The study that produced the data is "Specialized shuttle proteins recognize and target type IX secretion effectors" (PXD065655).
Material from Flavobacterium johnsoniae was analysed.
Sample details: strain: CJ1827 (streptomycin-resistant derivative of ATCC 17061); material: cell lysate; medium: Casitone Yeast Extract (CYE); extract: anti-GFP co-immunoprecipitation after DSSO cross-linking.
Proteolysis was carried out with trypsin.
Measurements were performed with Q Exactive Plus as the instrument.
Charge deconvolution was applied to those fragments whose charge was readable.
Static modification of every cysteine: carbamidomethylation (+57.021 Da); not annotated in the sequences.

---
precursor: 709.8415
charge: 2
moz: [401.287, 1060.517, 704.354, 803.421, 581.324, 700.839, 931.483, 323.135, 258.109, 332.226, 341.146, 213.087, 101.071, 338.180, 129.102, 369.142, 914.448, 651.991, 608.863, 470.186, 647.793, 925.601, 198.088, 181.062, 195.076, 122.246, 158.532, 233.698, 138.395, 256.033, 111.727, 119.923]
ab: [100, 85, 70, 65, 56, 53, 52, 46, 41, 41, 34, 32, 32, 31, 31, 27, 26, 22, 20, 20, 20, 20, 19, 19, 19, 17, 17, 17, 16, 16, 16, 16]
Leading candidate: ETQEQVENEGKK, 90%
Elemental formula: C57H95N17O25
Theoretical neutral mass: 1417.6685 Da
Mass error: -0.0 ppm
Matched intensity: 53%
Cleavages seen: 5 of 11
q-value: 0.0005
Protein match: Carboxyl-terminal processing protease (SAMN05444388_101511, A0A1M5GQG6)
Protein positions: 638-649
Observed mass: 1417.668 Da
Order taken from the database: E1-Q3, E7-E9, G10-K12
Marked peaks: immonium Q (101.071), y(1)-H2O (129.102), b(2)-H2O (213.087), int. QE (258.109), y(3) (332.226), b(3)-H2O (341.146), b(4)-H2O (470.186), parent-H2O++ (700.839), y(6) (704.354), y(7) (803.421), y(8)-NH3 (914.448), y(8) (931.483), y(9) (1060.517)